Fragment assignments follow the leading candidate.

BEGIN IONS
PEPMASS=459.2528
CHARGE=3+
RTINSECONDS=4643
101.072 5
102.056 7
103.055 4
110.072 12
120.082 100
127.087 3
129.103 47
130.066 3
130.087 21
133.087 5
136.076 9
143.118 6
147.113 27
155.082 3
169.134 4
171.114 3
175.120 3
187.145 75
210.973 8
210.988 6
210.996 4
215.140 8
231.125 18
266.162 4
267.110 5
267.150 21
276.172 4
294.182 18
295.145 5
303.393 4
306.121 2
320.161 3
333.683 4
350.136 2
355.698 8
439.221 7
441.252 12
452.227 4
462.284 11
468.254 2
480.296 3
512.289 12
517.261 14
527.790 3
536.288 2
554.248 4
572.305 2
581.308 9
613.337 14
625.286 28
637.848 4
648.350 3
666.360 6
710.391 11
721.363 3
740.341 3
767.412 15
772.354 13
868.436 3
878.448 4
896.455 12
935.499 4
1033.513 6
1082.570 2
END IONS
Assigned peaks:
m/z 147.113: y1
m/z 294.182: y2
m/z 441.252: y3
m/z 512.289: y4
m/z 613.337: y5
m/z 710.391: y6
m/z 355.698: y6^2
m/z 767.412: y7
m/z 896.455: y8
m/z 1033.513: y9
m/z 517.261: y9^2
m/z 581.308: y10^2
m/z 637.848: y11^2
m/z 215.140: b2
m/z 480.296: b4
m/z 666.360: b6
m/z 333.683: b6^2
m/z 935.499: b9
m/z 468.254: b9^2
m/z 1082.570: b10
m/z 129.103: y1-H2O
m/z 130.087: y1-NH3
m/z 276.172: y2-H2O
m/z 878.448: y8-H2O
m/z 572.305: y10-H2O^2
m/z 462.284: b4-H2O
m/z 648.350: b6-H2O
m/z 187.145: a2
m/z 127.087: int. GP-CO
m/z 155.082: int. GP
m/z 266.162: int. KH
m/z 267.110: int. HE
m/z 267.150: int. FF-CO
m/z 295.145: int. FF
m/z 320.161: int. TAF
m/z 452.227: int. KHEG
m/z 102.056: imm. E
m/z 110.072: imm. H
m/z 120.082: imm. F
Plausible peptides:
1. TLKHEGPTAFFK 99%
PTMs: none; Molecular formula: C65H98N16O17; Protein match: Mitochondrial glutamate carrier 2 (GC1, Q9VGF7); Location: 276-287; Taxon: Drosophila melanogaster; Neutral mass: 1374.737 Da; Order not shown by the fragments: none

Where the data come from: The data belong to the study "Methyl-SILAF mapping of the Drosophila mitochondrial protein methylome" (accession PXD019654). The origin of the sample is Drosophila melanogaster. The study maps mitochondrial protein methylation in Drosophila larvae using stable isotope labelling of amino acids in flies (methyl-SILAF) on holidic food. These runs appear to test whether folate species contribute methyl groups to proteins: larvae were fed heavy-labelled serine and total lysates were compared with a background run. The protease here was trypsin. The fragments were produced by HCD.